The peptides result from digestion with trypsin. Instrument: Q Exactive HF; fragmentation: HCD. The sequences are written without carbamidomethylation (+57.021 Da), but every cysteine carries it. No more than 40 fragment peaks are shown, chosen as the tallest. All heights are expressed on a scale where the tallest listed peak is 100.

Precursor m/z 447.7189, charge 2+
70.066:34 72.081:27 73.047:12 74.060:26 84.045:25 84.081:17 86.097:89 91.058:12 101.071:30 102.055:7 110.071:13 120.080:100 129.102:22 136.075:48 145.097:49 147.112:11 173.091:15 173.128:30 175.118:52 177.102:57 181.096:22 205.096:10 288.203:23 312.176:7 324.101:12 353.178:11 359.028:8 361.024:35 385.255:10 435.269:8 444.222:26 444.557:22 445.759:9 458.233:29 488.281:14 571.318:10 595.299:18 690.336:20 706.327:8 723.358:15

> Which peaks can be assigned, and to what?
m/z 175.118: y1
m/z 288.203: y2
m/z 488.281: y4
m/z 690.336: y6
m/z 205.096: b2
m/z 177.102: a2
m/z 84.045: Imm-E-H2O
m/z 86.097: Imm-L/I
m/z 102.055: Imm-E
m/z 120.080: Imm-F

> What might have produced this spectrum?
- GFSDAEIR (98%)

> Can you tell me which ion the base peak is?
The peak at m/z 120.080 belongs to Imm-F, i.e. the immonium ion of phenylalanine.